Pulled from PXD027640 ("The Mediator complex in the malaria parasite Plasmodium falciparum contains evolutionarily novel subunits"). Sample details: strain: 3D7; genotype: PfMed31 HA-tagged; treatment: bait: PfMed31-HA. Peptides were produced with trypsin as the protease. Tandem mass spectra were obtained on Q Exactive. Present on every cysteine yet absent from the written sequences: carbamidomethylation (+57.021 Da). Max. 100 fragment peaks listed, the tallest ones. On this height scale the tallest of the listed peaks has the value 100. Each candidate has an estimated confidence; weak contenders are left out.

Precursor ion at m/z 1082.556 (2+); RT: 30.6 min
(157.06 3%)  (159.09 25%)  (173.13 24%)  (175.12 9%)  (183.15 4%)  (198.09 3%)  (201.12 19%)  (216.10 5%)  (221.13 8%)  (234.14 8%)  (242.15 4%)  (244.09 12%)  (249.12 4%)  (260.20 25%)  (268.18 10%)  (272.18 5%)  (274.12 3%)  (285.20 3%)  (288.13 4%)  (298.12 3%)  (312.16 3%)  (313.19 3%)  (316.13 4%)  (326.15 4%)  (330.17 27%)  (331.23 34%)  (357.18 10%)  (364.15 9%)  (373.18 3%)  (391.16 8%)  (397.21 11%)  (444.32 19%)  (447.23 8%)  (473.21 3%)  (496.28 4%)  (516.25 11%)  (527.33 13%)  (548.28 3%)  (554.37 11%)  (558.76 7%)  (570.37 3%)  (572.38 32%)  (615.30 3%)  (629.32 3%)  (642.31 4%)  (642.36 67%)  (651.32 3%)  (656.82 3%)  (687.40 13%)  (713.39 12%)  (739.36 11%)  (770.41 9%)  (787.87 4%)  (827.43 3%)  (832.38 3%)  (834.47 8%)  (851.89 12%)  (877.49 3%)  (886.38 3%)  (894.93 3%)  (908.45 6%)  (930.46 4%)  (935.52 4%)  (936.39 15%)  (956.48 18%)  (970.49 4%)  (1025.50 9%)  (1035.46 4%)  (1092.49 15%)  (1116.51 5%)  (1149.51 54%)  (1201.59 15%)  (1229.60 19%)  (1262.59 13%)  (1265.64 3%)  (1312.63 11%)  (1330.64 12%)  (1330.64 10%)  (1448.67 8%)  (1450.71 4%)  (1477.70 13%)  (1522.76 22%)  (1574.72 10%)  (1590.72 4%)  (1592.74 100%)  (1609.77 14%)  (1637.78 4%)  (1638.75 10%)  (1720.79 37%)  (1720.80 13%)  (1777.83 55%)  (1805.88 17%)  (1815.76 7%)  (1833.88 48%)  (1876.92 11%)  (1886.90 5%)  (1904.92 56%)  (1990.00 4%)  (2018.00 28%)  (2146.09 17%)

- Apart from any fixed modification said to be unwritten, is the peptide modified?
  Modifications to report: none.

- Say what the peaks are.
  1592.74 → b14
642.36 → b5
1904.92 → b17
1833.88 → b16
331.23 → y3
572.38 → y5
2018.00 → b18
260.20 → y2
1522.76 → y14
1229.60 → b11
444.32 → y4
956.48 → b9
1805.88 → a16
527.33 → b4
1720.80 → b15
1477.70 → b13
687.40 → y6
713.39 → b6
244.09 → internal DQ
851.89 → b15-H2O^2
1876.92 → a17
739.36 → b13^2
1312.63 → b12-H2O
1574.72 → b14-H2O
357.18 → internal DQL
1330.64 → b12
268.18 → b2-NH3
364.15 → internal TFD
770.41 → b7
391.16 → internal FDQ
221.13 → internal TF-CO
834.47 → y7
558.76 → b10^2
908.45 → b16-H2O^2
216.10 → internal DQ-CO
1886.90 → b17-H2O
1116.51 → b10
1637.78 → y15
242.15 → internal QL
249.12 → internal TF
787.87 → b14-H2O^2
1990.00 → a18
935.52 → y8
313.19 → internal QLA
615.30 → b11^2
656.82 → b12-H2O^2
274.12 → internal CL
285.20 → b2
827.43 → b8

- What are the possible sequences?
  KRIEDAGGECLTFDQLALK - near certain, 99%

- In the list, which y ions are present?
  y2, y3, y4, y5, y6, y7, y8, y14 and y15.

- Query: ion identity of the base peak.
  The peak at m/z 1592.74 comes from b14, that is, the first 14 residues (KRIEDAGGECLTFD), charge 1+.

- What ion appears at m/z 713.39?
  At m/z 713.39: b6, corresponding to the first 6 residues (KRIEDA), charge 1+.